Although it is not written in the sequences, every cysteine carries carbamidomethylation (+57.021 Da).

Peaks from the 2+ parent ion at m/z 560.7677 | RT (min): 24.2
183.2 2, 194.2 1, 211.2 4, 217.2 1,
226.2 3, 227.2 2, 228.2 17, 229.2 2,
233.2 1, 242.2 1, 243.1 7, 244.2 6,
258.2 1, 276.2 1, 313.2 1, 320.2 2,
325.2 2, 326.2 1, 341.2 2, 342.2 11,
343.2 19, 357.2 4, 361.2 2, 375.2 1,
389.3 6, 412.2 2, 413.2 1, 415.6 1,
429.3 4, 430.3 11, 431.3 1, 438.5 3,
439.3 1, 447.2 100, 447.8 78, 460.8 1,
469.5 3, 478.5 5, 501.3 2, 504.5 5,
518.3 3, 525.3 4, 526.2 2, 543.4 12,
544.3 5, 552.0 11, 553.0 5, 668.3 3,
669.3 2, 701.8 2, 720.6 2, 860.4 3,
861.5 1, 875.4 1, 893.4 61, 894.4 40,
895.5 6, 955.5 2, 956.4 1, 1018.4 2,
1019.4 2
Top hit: LNPQDKDGSF (near certain)
Modifications: none
Elemental formula: C48H73N13O18
Mass error: +1.1 ppm
Backbone bonds with an ion: 3 of 9
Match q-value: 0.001
Protein match: Polymeric immunoglobulin receptor (PIGR, P01833)
Position in protein: 299-308
Species: Homo sapiens
Fragment annotation: y(6) = 668.3; y(8) +PQ = 893.4; y(8)^2 = 447.2; y(9)^2 +N = 504.5; b(2) +LN = 228.2; b(2)-NH3 = 211.2; parent-H2O^2 = 552.0; y(6) iso1 = 669.3; y(8) iso1 = 894.4

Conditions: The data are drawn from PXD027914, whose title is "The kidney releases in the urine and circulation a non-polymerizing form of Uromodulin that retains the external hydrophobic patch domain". Origin (species): Homo sapiens. The sample: method: Orbitrap Fusion Lumos, chymotrypsin digest, CID. Digested with chymotrypsin. Note that fragmentation was by CID. MS2 resolution: low (0.5 m/z tolerance).